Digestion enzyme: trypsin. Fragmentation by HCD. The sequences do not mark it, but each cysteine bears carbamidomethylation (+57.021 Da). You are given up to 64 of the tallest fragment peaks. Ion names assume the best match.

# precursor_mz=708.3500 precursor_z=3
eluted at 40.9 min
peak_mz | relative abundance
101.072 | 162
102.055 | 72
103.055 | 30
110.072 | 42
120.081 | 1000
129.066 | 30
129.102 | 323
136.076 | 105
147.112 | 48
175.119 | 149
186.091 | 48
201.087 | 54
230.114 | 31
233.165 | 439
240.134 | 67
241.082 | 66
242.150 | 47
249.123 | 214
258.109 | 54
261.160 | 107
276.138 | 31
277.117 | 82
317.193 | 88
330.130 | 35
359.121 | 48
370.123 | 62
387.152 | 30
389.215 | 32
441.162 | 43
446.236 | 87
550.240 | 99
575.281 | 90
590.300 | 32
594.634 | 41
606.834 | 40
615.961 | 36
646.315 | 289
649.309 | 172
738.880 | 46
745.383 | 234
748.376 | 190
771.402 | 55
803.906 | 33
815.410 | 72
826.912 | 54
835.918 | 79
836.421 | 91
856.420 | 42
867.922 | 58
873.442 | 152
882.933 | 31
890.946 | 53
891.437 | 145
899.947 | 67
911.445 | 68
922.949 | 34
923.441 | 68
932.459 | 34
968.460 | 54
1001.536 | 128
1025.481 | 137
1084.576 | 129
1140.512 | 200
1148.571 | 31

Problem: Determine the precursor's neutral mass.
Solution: That works out to 2122.028 Da: (m/z − 1.00728) × 3.

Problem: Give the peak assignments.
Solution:
y1 +R	175.119
y3 +AA	317.193
y4 +E	446.236
y5 +E	575.281
y6 +A	646.315
y7 +V	745.383
y8 +Q	873.442
y9 +K	1001.536
y10 +M[Oxidation]	1148.571
y13^2 +AEK	738.880
y15^2 +EE	867.922
b2 +FL	261.160
b3 +Q	389.215
y8-NH3	856.420
y10-CH4SO	1084.576
y15-CH4SO^2	835.918
y16-H2O^2	922.949
y16-NH3^2	923.441
a2	233.165
internal EA	201.087
internal QE-CO	230.114
internal LQ	242.150
internal QE	258.109
internal KM[Oxidation]	276.138
internal EEA	330.130
internal QEE	387.152
imm. Q	101.072
imm. E	102.055
imm. F	120.081
y15-CH4SO^2 13C	836.421

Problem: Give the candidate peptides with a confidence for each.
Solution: FLQEEAEKM[Oxidation]KQVAEEAAR
Probability: 99%

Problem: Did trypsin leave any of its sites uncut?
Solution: Number missed: 2, directly after K8 and K10.

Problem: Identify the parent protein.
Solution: Plectin (PLEC, Q15149), residues 2402 to 2419.